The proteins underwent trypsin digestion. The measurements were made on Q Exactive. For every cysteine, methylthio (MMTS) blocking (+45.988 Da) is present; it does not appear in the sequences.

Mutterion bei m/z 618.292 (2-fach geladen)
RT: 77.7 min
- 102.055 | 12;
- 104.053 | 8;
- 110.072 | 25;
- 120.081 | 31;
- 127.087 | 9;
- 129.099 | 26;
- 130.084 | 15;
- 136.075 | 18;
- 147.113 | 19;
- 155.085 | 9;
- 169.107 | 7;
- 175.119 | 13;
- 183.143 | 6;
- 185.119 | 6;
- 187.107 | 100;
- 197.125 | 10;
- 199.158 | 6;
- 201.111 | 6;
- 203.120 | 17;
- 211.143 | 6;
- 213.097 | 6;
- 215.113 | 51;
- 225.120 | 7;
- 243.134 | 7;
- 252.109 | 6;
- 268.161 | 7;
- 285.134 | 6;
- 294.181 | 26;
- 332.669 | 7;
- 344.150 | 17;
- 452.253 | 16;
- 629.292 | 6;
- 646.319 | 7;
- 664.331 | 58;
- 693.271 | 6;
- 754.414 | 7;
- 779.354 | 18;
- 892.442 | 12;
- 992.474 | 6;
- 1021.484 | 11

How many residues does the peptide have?
Length: 11 residues.

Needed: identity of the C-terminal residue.
Lysine, symbol K.

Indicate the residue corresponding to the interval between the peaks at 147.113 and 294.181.
Here the gap is 147.068, a match for phenylalanine (F) with its residue mass of 147.068.

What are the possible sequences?
DVEIDPDGTFK
Reliability: very strong, 99%

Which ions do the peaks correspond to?
imm E at 102.055, imm F at 120.081, y1 at 147.113, a2 at 187.107, int(EI) at 243.134, y2 at 294.181, y6++ at 332.669, y4 at 452.253, y6-H2O at 646.319, y6 at 664.331, y7 at 779.354, y8 at 892.442, y9 at 1021.484